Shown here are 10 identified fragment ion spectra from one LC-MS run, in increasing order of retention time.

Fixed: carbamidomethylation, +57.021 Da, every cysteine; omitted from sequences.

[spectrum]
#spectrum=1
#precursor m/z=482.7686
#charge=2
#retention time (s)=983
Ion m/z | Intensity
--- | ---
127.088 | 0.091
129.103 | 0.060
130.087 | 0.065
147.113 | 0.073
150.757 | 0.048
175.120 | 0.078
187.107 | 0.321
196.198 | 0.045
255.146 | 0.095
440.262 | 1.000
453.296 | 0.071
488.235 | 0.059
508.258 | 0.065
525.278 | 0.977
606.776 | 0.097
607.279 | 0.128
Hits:
- RVPGDPAPR: 90%
PTMs: none
From protein: DNA, SC003 (AO090003000270, Q2ULU0)
Location: 81-89
Taxon: Aspergillus oryzae
Ion assignments: y1 = 175.120 | y2-NH3 = 255.146 | y4 = 440.262 | b5-NH3 = 508.258 | b5 = 525.278

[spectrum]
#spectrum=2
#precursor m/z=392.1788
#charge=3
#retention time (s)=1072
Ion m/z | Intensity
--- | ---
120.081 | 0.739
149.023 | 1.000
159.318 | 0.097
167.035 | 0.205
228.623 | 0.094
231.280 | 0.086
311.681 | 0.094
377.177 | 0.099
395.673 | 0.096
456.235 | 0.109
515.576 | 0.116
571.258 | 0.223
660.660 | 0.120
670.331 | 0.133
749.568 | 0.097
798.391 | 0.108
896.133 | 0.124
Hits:
- FNDGAVDSHGR: 90%
PTMs: none
From protein: DNA, SC023 (AO090023000696, Q2UGV4)
Location: 120-130
Taxon: Aspergillus oryzae
Ion assignments: imm. F = 120.081 | y4++ = 228.623 | y4 = 456.235 | y5 = 571.258 | y6 = 670.331 | y8 = 798.391

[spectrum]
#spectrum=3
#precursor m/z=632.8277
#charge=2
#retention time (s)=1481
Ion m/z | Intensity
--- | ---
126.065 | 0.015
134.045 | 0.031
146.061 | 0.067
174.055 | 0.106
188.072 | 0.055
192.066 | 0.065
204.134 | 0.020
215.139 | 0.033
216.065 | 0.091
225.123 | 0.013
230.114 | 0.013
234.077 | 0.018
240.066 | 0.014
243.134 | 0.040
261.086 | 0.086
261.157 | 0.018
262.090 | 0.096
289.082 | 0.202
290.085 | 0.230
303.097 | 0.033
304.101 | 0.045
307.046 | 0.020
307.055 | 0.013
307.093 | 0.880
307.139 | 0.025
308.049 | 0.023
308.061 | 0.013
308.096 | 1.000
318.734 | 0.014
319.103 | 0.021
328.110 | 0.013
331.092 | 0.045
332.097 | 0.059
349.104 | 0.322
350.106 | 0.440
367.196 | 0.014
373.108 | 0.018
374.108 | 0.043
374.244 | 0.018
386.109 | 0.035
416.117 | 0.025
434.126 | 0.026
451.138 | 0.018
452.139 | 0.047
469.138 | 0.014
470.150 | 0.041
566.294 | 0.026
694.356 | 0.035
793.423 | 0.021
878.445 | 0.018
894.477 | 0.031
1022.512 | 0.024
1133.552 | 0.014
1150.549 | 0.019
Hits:
- IEQTVQAQYGK: 90%
PTMs: none
From protein: DNA, SC005 (AO090005000387, Q2USK8)
Location: 64-74
Taxon: Aspergillus oryzae
Ion assignments: y2 = 204.134 | a2 = 215.139 | b2-H2O = 225.123 | b2 = 243.134 | y3 = 367.196 | y5 = 566.294 | y6 = 694.356 | y7 = 793.423 | y8 = 894.477 | y9 = 1022.512 | y10-H2O = 1133.552

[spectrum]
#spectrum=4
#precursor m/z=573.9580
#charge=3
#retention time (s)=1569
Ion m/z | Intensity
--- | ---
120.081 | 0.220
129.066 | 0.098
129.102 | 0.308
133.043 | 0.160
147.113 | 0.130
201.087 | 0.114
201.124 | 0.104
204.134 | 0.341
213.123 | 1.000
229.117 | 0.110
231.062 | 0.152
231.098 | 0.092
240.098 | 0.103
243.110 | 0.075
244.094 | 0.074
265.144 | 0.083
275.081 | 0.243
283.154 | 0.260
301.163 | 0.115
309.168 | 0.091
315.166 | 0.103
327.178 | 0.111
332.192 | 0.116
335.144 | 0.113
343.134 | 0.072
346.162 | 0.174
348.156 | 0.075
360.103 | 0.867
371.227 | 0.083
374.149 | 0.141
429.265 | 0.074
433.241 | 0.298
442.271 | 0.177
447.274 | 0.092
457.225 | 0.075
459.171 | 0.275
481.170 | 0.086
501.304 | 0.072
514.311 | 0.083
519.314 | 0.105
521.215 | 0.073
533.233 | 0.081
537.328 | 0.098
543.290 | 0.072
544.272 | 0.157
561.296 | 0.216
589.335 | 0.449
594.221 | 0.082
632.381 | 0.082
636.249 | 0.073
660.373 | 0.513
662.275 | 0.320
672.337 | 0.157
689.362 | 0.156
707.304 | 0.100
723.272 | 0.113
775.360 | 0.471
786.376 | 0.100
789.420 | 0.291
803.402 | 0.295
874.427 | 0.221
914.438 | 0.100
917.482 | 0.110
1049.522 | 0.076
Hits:
- KLEAFAEQNQQTQGK: 99%
PTMs: none
From protein: hydroxyacylglutathione hydrolase (AO090120000408, Q2U626)
Location: 199-213
Taxon: Aspergillus oryzae
Ion assignments: imm. F = 120.081 | y1-H2O = 129.102 | y1 = 147.113 | internal EA = 201.087 | y2 = 204.134 | b4-NH3++ = 213.123 | internal QN = 243.110 | y3-NH3 = 315.166 | y3 = 332.192 | internal EAF = 348.156 | b3 = 371.227 | y4 = 433.241 | b4 = 442.271 | y8-H2O++ = 457.225 | y5-H2O = 543.290 | y5-NH3 = 544.272 | y5 = 561.296 | b5 = 589.335 | a6 = 632.381 | b6 = 660.373 | y6-NH3 = 672.337 | y6 = 689.362 | y7-NH3 = 786.376 | b7 = 789.420 | y7 = 803.402 | y8-NH3 = 914.438 | b8 = 917.482

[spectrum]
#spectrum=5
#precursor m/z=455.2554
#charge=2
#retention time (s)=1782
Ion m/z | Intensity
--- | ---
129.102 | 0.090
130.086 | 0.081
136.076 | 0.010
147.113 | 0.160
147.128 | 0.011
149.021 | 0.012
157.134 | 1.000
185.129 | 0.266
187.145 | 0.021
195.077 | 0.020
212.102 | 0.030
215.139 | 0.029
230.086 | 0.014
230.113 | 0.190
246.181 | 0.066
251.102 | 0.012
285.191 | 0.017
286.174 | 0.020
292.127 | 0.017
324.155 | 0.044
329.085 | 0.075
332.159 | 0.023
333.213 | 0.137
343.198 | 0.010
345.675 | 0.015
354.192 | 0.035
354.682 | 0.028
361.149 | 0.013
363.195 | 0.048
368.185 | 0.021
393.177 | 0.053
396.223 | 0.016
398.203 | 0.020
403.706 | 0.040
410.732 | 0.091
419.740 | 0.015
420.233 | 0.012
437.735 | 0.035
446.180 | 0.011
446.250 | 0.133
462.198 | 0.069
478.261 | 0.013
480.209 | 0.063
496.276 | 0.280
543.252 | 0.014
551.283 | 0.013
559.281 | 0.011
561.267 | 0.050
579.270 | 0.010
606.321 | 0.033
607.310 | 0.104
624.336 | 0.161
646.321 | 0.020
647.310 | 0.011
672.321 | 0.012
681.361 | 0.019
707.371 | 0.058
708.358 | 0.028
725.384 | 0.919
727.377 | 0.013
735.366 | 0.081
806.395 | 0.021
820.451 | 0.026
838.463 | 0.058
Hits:
- ALTQYSVK: 99%
PTMs: none
From protein: probable leucine aminopeptidase 2 (lap2, Q2ULM2)
Location: 274-281
Taxon: Aspergillus oryzae
Ion assignments: y1-H2O = 129.102 | y1-NH3 = 130.086 | imm. Y = 136.076 | y1 = 147.113 | a2 = 157.134 | b2 = 185.129 | internal LT-CO = 187.145 | internal TQ-H2O = 212.102 | internal LT = 215.139 | internal TQ = 230.113 | y2 = 246.181 | internal YS = 251.102 | b3 = 286.174 | internal QY = 292.127 | y3 = 333.213 | internal LTQ = 343.198 | y6-H2O++ = 354.192 | y6-NH3++ = 354.682 | y6++ = 363.195 | internal TQY = 393.177 | b4-H2O = 396.223 | y7-H2O++ = 410.732 | y7++ = 419.740 | precursor-H2O++ = 446.250 | internal TQYS = 480.209 | y4 = 496.276 | y5-H2O = 606.321 | y5-NH3 = 607.310 | y5 = 624.336 | b6-H2O = 646.321 | b6-NH3 = 647.310 | y6-H2O = 707.371 | y6-NH3 = 708.358 | y6 = 725.384 | y7-H2O = 820.451 | y7 = 838.463

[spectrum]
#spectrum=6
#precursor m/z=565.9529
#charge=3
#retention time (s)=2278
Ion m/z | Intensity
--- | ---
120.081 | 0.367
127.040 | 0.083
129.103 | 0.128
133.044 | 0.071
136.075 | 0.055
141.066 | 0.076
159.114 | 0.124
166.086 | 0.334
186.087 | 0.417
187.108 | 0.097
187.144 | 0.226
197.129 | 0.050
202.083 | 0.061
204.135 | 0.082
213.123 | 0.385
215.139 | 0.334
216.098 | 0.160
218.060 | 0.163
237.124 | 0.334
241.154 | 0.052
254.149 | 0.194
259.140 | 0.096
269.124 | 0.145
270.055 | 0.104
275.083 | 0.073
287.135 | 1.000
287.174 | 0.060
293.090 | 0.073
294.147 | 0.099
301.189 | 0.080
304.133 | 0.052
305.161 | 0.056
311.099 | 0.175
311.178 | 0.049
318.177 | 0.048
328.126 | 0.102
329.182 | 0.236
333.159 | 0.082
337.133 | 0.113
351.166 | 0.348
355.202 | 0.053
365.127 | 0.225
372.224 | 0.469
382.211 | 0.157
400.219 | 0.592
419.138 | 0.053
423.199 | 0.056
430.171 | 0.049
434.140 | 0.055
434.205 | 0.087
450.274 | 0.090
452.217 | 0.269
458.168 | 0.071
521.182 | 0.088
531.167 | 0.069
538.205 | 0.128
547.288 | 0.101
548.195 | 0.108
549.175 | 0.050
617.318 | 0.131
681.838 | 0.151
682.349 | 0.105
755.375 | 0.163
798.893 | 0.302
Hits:
- VSFEQRPNIGSYNGK: 90%
PTMs: none
From protein: DNA, SC005 (AO090005000326, Q2USR2)
Location: 472-486
Taxon: Aspergillus oryzae
Ion assignments: imm. F = 120.081 | y1-H2O = 129.103 | imm. Y = 136.075 | a2 = 159.114 | b2 = 187.108 | y2 = 204.135 | y3 = 318.177 | y11++ = 617.318 | y12++ = 681.838 | y13++ = 755.375 | y14++ = 798.893

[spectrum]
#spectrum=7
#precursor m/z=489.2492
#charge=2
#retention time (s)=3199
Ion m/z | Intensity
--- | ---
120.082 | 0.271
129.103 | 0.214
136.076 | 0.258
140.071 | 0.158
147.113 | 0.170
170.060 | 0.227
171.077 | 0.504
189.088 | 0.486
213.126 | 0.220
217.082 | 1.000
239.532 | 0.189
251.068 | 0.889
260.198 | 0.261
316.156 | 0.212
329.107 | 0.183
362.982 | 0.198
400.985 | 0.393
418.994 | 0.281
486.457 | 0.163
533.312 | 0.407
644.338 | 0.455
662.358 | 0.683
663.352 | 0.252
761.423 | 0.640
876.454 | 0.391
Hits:
- TDVESWLK: 99%
PTMs: none
From protein: Aminopeptidase (AO090023000645, Q2UGZ9)
Location: 865-872
Taxon: Aspergillus oryzae
Ion assignments: y1-H2O = 129.103 | y1 = 147.113 | a2 = 189.088 | b2 = 217.082 | y2 = 260.198 | b3 = 316.156 | y4 = 533.312 | y5-H2O = 644.338 | y5 = 662.358 | y6 = 761.423 | y7 = 876.454

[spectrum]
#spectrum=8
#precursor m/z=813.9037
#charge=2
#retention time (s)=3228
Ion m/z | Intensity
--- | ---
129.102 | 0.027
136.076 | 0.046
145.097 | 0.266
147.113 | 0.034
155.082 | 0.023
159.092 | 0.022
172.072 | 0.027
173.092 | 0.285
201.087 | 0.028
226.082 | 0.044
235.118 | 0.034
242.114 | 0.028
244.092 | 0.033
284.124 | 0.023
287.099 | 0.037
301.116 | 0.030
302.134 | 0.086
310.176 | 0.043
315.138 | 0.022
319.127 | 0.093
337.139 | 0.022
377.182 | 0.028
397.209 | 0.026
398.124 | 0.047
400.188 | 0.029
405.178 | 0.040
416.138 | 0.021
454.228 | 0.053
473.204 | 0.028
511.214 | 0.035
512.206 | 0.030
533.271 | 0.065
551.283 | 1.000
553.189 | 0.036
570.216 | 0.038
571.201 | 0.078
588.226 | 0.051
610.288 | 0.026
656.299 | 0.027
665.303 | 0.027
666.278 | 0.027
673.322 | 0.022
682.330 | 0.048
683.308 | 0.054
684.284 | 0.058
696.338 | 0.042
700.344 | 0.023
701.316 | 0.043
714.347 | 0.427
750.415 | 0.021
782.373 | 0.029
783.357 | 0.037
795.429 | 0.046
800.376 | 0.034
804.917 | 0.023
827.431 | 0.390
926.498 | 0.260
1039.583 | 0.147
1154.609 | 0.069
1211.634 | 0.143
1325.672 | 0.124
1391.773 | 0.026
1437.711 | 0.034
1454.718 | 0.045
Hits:
- TAENGDLVLYPGSYK: 99%
PTMs: none
From protein: Probable exo-1,4-beta-xylosidase bxlB (bxlB, Q2TYT2)
Location: 741-755
Taxon: Aspergillus oryzae
Ion assignments: y1-H2O = 129.102 | imm. Y = 136.076 | a2 = 145.097 | y1 = 147.113 | b2-H2O = 155.082 | internal NG = 172.072 | b2 = 173.092 | internal AE = 201.087 | internal EN-H2O = 226.082 | internal PGS = 242.114 | internal EN = 244.092 | b3-H2O = 284.124 | internal NGD = 287.099 | internal ENG = 301.116 | b3 = 302.134 | y2 = 310.176 | y3 = 397.209 | internal YPGS = 405.178 | y4 = 454.228 | b5 = 473.204 | y5-H2O = 533.271 | y5 = 551.283 | b6-H2O = 570.216 | b6-NH3 = 571.201 | b6 = 588.226 | b7-NH3 = 684.284 | y6-H2O = 696.338 | b7 = 701.316 | y6 = 714.347 | b8-H2O = 782.373 | b8-NH3 = 783.357 | b8 = 800.376 | y7 = 827.431 | y8 = 926.498 | y9 = 1039.583 | y10 = 1154.609 | y11 = 1211.634 | y12 = 1325.672 | y13 = 1454.718

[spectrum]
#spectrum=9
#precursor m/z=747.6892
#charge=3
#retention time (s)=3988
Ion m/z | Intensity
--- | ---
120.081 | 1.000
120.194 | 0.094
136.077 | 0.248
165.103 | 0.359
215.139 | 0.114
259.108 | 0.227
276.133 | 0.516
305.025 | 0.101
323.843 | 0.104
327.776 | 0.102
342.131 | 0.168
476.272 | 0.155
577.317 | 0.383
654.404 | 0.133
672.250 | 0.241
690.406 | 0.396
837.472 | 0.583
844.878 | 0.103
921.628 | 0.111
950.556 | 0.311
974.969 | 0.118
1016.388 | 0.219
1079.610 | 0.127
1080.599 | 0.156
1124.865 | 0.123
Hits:
- FQPEDTNDSQELFLTDTIK: 90%
PTMs: none
From protein: Fumarate reductase (AO090003000831, Q2UKF3)
Location: 91-109
Taxon: Aspergillus oryzae
Ion assignments: imm. F = 120.081 | internal LT = 215.139 | b2-NH3 = 259.108 | b2 = 276.133 | internal PED = 342.131 | y4 = 476.272 | y5 = 577.317 | internal PEDTND = 672.250 | y6 = 690.406 | y7 = 837.472 | y8 = 950.556 | y17-NH3++ = 974.969 | b9-H2O = 1016.388 | y9 = 1079.610

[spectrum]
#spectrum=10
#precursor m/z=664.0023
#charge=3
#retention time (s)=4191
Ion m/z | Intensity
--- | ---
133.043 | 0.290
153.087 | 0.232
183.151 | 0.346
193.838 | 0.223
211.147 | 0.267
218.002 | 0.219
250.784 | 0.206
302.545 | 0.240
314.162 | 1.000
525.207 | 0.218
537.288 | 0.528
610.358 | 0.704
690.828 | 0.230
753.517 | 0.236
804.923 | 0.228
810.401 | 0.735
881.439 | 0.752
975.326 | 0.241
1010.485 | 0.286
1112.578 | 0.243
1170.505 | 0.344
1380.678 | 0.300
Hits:
- QAPSLIPLCEACIAQYR: 90%
PTMs: only the fixed ones
From protein: DNA, SC003 (AO090003001326, Q2UJ78)
Location: 66-82
Taxon: Aspergillus oryzae
Ion assignments: imm. C(cam) = 133.043 | internal IP-CO = 183.151 | internal IP = 211.147 | y4 = 537.288 | b6 = 610.358 | y11++ = 690.828 | y6 = 810.401 | y7 = 881.439 | y8 = 1010.485 | y9 = 1170.505 | y11 = 1380.678

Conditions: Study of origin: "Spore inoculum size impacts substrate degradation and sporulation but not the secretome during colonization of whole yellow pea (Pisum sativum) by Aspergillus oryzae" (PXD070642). Species in the dataset: Lathyrus oleraceus and Aspergillus oryzae RIB40. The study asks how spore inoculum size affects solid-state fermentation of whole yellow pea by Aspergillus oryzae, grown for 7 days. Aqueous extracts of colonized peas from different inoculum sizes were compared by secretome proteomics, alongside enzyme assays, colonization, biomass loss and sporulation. Digested with trypsin. Acquisition was done on Orbitrap Exploris 480.